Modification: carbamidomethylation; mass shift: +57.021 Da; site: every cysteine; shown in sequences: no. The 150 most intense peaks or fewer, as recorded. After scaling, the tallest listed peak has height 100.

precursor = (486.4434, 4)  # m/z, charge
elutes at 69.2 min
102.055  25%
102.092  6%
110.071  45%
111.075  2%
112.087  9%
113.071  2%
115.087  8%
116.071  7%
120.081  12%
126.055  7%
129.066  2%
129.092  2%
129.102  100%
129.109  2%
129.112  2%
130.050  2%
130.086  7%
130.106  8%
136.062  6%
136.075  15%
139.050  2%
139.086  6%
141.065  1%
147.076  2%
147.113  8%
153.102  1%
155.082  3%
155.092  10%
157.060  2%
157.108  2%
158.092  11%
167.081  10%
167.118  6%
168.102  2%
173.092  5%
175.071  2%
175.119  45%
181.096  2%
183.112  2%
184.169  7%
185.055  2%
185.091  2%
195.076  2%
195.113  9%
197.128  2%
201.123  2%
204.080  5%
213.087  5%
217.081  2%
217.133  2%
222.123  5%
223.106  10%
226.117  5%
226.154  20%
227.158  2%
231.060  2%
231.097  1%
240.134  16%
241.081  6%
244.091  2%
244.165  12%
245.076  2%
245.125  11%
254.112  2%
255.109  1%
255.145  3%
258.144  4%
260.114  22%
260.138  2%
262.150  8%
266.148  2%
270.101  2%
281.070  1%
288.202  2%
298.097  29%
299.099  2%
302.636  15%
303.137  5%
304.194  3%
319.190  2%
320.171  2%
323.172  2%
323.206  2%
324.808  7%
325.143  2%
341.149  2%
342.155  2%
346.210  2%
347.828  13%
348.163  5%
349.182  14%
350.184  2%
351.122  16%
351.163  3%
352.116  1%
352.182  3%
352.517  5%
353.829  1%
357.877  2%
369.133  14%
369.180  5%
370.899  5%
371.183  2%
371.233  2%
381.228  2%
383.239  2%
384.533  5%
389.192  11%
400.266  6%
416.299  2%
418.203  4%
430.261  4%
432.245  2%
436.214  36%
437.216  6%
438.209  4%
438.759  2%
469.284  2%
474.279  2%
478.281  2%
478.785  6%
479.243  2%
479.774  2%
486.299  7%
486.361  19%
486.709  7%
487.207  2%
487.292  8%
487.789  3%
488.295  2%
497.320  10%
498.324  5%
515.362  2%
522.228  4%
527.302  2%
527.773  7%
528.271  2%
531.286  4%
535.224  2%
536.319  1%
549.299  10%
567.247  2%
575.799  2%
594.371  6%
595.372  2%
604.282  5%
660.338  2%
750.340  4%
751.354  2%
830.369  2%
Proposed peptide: HCAPS[Phospho]PDRS[Phospho]PELSSSR
Reliability: 90%
Modified residues: phosphorylation on S5 and phosphorylation on S9 | Molecular formula: C71H117N25O33P2S | Matched intensity: 31% | Cleavages seen: 7 of 15 | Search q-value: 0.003 | From protein: RNA-binding protein 15 (RBM15, Q96T37) | Taxon: Homo sapiens | Neutral mass: 1941.744 Da
Assignments: imm(E) (102.055) | imm(H) (110.071) | imm(H) iso1 (111.075) | imm(R-NH3) (112.087) | imm(R) (129.112) | y1-H2O (157.108) | y1-NH3 (158.092) | y1 (175.119) | y2-NH3 (245.125) | y2 (262.150) | y5-H2O++ (266.148) | a2 (270.101) | b2 (298.097) | b2 iso1 (299.099) | y3 (349.182) | y3 iso1 (350.184) | b3-H2O (351.122) | b3 (369.133) | y4-H2O (418.203) | y4 (436.214) | y4 iso1 (437.216) | y5-H2O (531.286) | y5 (549.299)

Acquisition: The sample under study is from Homo sapiens. Sample conditions: health: multiple myeloma; strain: MM.1S; extract: phosphopeptide enrichment (Fe3+-IMAC). Protein cleavage by trypsin. MS2 spectra: HCD, acquired on Q Exactive Plus.